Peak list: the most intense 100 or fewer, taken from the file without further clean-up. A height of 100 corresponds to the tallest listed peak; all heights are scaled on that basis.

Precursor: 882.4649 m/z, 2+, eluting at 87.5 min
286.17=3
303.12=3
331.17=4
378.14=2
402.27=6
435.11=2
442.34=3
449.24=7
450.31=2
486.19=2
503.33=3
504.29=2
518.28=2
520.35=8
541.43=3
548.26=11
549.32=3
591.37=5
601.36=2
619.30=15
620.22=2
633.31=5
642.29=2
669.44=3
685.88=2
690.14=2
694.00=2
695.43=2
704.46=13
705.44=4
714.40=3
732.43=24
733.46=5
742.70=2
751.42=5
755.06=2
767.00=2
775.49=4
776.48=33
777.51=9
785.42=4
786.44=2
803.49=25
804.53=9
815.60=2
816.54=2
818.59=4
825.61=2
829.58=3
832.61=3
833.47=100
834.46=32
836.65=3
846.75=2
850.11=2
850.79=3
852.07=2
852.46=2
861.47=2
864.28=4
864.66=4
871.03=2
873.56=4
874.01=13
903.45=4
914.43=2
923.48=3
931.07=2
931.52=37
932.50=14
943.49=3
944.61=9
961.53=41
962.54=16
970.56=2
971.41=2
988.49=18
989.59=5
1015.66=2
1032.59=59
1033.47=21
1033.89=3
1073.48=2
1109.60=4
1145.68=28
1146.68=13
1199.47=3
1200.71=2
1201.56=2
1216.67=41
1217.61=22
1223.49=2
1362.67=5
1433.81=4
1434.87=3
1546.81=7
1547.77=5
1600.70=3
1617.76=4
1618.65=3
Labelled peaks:
331.17 → y3
378.14 → b3
402.27 → y4
435.11 → b4
520.35 → a5
548.26 → b5
549.32 → b5 13C
591.37 → a6
601.36 → b6-18
619.30 → b6
620.22 → b6 13C
704.46 → a7
714.40 → b7-18
732.43 → b7
733.46 → b7 13C
751.42 → y15^2
775.49 → a8
776.48 → y7
777.51 → y7 13C
785.42 → b8-18
786.44 → b8-18 13C
803.49 → b8
804.53 → b8 13C
816.54 → y8-17
833.47 → y8
834.46 → y8 13C
873.56 → precursor-18^2
914.43 → b9-17
931.52 → b9
932.50 → b9 13C
943.49 → y9-18
961.53 → y9
962.54 → y9 13C
970.56 → b10-18
988.49 → b10
989.59 → b10 13C
1032.59 → y10
1033.47 → y10 13C
1145.68 → y11
1146.68 → y11 13C
1216.67 → y12
1217.61 → y12 13C
1362.67 → b13
1433.81 → b14
1434.87 → b14 13C
1546.81 → b15
1547.77 → b15 13C
1617.76 → b16
1618.65 → b16 13C
Potential peptides: {"YVDGIALAQGPNYALAK": "confident"}
Monoisotopic mass: 1762.9254 Da
Mass error: -5.7 ppm
Bond coverage: 13 of 16
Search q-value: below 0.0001
Stretches of unproven order: Y1-V2, P11-Y13

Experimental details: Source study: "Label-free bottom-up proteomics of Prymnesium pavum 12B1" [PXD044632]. Sample origin: Prymnesium parvum. The sample: strain: 12B1; material: lyophilized cell pellet; extract: tryptic peptides (urea/SDS lysate). The proteins had been digested by trypsin. The fragmentation method was CID, and the measurements were made on Orbitrap Fusion. Fragment masses are of low resolution, good to about 0.5 m/z.